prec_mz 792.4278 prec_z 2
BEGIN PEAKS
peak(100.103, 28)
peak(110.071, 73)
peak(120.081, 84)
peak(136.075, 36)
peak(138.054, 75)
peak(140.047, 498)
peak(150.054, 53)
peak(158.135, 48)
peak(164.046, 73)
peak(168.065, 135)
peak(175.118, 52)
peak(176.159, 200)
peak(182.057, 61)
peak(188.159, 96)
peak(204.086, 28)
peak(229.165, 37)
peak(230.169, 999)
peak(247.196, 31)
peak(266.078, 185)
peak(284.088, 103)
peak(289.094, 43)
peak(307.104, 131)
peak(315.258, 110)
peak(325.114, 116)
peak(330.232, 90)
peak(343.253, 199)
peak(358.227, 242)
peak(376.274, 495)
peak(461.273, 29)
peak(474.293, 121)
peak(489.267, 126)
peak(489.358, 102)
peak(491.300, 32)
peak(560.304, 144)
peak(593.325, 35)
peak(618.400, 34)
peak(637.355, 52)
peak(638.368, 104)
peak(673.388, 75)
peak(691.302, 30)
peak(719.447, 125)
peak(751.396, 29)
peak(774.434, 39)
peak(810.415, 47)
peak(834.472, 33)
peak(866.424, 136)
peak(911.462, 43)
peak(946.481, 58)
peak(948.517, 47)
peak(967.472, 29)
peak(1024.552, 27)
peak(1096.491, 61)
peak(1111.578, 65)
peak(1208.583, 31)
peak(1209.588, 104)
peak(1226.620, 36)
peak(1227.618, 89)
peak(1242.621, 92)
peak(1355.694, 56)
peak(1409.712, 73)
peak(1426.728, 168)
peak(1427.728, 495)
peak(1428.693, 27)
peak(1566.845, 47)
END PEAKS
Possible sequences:
- (tmt)-QMALTGDFDK(tmt) 0.99
Modified residues: a TMT 6/10/11-plex tag on the N-terminus and a TMT 6/10/11-plex tag on K10; Molecular formula: C64[13C]8H116N14[15N]2O21S; Calculated monoisotopic mass: 1582.8431 Da; Share of listed intensity explained: 39%; Bond coverage: 8 of 9; Species: Nematostella vectensis; Stretches of unproven order: G6-D7
Assigned peaks: 120.08 F immonium, 230.17 whole tag, 330.23 a1, 358.23 b1, 376.27 y1, 461.27 a2, 489.27 b2, 491.30 y2, 560.30 b3, 638.37 y3, 673.39 b4, 774.43 b5, 810.42 y5, 911.46 y6, 946.48 b7, 1024.55 y7, 1208.58 b9, 1209.59 y9-NH3, 1226.62 y9

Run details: The sample was prepared from Nematostella vectensis. Experimental condition: material: decellularized mesoglea (extracellular matrix). Peptides were generated by digestion with trypsin. The experiment used Q Exactive as its mass spectrometer.